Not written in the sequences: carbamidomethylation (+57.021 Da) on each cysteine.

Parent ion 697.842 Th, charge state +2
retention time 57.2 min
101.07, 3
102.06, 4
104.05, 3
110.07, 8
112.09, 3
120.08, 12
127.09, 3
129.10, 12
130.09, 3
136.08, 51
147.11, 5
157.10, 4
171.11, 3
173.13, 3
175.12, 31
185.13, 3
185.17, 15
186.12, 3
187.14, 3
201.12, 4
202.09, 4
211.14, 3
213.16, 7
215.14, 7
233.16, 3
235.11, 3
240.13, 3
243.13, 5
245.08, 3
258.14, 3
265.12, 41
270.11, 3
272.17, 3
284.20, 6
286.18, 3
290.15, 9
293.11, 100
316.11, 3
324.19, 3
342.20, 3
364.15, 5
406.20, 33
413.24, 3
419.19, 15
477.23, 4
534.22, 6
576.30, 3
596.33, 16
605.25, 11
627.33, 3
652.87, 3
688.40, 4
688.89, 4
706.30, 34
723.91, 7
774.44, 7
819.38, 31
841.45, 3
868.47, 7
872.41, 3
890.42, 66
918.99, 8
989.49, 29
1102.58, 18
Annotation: 175.12 (y1+); 290.15 (y2+); 419.19 (y3+); 534.22 (y4+); 605.25 (y5+); 706.30 (y6+); 819.38 (y7+); 890.42 (y8+); 989.49 (y9+); 1102.58 (y10+); 293.11 (b2+); 406.20 (b3+); 576.30 (b5+); 872.41 (y8-H2O+); 265.12 (a2+); 171.11 (int VA); 185.13 (int AL); 185.17 (int LV-CO); 187.14 (int LT-CO); 213.16 (int LV); 215.14 (int LT); 243.13 (int EL); 245.08 (int DE); 284.20 (int LVA); 286.18 (int ALT); 316.11 (int ADE); 324.19 (int ELV-H2O); 342.20 (int ELV); 413.24 (int ELVA); 102.06 (imm E); 112.09 (imm R-NH3); 136.08 (imm Y)
Suggested sequence: YELVALTADEDR - confident
Monoisotopic mass: 1393.6725 Da
Intensity explained: 78%
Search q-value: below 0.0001
Measured neutral mass: 1393.669 Da

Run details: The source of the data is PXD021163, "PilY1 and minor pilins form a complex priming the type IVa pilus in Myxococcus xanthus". Organism: Myxococcus xanthus DK 1622. Recorded for this sample: strain: DK1622 derivative. Cleavage enzyme: trypsin. Which instrument? Q Exactive.